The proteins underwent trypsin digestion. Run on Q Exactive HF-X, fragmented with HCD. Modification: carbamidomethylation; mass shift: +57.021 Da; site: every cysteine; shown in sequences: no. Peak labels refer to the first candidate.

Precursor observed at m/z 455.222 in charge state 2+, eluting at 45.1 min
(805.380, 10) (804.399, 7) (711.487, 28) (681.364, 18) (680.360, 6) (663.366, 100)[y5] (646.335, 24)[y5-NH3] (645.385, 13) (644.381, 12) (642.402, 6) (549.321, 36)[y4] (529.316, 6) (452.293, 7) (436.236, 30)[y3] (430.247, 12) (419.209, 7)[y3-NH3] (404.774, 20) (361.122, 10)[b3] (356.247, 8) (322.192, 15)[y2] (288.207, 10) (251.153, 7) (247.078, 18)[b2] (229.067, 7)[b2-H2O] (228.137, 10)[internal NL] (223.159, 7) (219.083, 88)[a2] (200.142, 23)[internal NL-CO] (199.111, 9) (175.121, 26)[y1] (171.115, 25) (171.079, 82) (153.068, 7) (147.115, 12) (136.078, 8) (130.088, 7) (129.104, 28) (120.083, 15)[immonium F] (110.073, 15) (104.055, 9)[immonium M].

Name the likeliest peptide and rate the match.
DMNLNFR
Confidence in the match: almost certain, 99%
Runners-up: none

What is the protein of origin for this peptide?
DNA polymerase III PolC-type (polC, A0AAW8RE42, Carnobacterium divergens), residues 1023 to 1029; number of other genes with the same peptide: 1.

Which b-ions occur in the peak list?
b2 and b3.

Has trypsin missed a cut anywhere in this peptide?
It has none.

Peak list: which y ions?
y1, y2, y3, y4 and y5.